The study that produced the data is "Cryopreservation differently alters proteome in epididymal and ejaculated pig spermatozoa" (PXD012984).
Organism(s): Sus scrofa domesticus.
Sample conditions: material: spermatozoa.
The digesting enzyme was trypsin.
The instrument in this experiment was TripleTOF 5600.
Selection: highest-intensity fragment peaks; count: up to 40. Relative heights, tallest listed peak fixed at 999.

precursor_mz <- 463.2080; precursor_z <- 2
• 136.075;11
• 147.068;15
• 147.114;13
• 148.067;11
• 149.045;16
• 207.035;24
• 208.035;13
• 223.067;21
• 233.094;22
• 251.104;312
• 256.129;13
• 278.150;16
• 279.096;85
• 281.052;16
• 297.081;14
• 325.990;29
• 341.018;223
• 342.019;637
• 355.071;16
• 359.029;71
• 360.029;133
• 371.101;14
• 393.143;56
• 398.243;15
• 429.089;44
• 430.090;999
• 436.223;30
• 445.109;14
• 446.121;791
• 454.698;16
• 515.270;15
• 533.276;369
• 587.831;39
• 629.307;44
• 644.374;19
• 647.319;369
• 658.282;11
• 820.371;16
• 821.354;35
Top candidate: DYNPGTMK
Confidence in the match: 0.99
Also possible: -
Calculated mass: 924.4011 Da; Precursor mass error: +0.4 ppm; Observed mass: 924.401 Da; Residues whose order the peaks leave open: D1-Y2, G5-T6
Peak labels: 147.114 y(1), 278.150 y(2), 436.223 y(4), 533.276 y(5), 647.319 y(6), 279.096 b(2), 393.143 b(3), 515.270 y(5)-H2O, 629.307 y(6)-H2O, 251.104 a(2), 454.698 parent-NH3^2+, 256.129 int(PGT), 136.075 imm Y